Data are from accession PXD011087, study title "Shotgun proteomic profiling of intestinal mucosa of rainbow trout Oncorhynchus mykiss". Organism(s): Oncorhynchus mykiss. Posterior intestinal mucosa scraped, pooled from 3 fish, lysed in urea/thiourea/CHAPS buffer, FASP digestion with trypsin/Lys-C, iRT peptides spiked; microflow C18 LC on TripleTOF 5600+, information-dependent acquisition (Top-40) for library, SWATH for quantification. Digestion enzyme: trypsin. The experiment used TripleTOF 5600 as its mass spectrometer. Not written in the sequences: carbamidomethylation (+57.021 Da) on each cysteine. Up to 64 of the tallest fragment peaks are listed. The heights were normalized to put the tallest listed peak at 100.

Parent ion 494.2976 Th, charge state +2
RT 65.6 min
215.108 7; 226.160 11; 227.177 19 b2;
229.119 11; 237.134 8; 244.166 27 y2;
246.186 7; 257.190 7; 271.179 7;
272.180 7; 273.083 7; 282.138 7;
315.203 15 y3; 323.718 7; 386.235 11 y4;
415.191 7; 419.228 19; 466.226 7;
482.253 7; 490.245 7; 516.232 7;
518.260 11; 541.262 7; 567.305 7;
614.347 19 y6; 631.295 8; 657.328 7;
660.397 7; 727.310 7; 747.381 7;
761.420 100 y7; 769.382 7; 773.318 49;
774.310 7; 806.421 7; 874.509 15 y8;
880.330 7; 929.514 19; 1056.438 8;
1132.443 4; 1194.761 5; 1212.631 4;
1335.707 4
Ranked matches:
#1 LLFDLAAPK: 99%
Elemental formula: C48H78N10O12
Theoretical neutral mass: 986.5801 Da
Mass error: +0.6 ppm
Species: Oncorhynchus mykiss